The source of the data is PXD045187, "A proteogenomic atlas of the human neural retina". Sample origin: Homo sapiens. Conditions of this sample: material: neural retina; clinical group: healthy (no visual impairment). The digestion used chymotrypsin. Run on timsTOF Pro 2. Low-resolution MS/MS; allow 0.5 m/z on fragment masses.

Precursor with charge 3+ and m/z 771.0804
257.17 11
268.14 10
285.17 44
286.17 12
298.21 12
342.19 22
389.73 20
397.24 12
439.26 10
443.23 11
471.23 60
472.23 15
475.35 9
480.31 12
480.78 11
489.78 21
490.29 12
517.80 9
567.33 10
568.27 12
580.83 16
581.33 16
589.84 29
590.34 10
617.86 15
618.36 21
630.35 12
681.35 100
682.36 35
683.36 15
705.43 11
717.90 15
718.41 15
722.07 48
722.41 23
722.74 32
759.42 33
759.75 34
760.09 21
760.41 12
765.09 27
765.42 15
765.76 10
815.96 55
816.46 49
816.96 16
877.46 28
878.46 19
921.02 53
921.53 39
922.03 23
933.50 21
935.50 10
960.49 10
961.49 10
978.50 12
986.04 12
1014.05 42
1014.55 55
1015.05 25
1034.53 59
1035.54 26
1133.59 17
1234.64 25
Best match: FHGEPIPVTVTVTNNTEKTVK
Confidence: 99%
Chemical formula: C103H167N27O33
Calculated mass: 2310.2220 Da
Mass error: -1.1 ppm
Intensity explained: 61%
Source protein: S-arrestin (SAG, P10523)
Position in protein: 219-239
Species: Homo sapiens
Precursor neutral mass: 2310.219 Da
Assigned peaks:
257.17 11 a2
268.14 10 unknown
285.17 44 b2
286.17 12 unknown
298.21 12 unknown
342.19 22 b3
389.73 20 b7^2
397.24 12 unknown
439.26 10 unknown
443.23 11 a4
471.23 60 b4
472.23 15 b4 13C
475.35 9 y4
480.31 12 unknown
480.78 11 unknown
489.78 21 b9^2
490.29 12 unknown
517.80 9 y9^2
567.33 10 y10^2
568.27 12 b5
580.83 16 b11-H2O^2
581.33 16 unknown
589.84 29 b11^2
590.34 10 unknown
617.86 15 y11^2
618.36 21 unknown
630.35 12 b12-H2O^2
681.35 100 b6
682.36 35 b6 13C
683.36 15 unknown
705.43 11 y6
717.90 15 y13^2
718.41 15 unknown
722.07 48 unknown
722.41 23 y20^3 or b20^3
722.74 32 unknown
759.42 33 unknown
759.75 34 unknown
760.09 21 unknown
760.41 12 unknown
765.09 27 p-H2O^3
765.42 15 unknown
765.76 10 unknown
815.96 55 y15^2
816.46 49 unknown
816.96 16 unknown
877.46 28 b8
878.46 19 b8 13C
921.02 53 y17^2
921.53 39 unknown
922.03 23 unknown
933.50 21 y8
935.50 10 unknown
960.49 10 b9-H2O
961.49 10 unknown
978.50 12 b9
986.04 12 y18^2
1014.05 42 unknown
1014.55 55 y19^2
1015.05 25 unknown
1034.53 59 y9
1035.54 26 y9 13C
1133.59 17 y10
1234.64 25 y11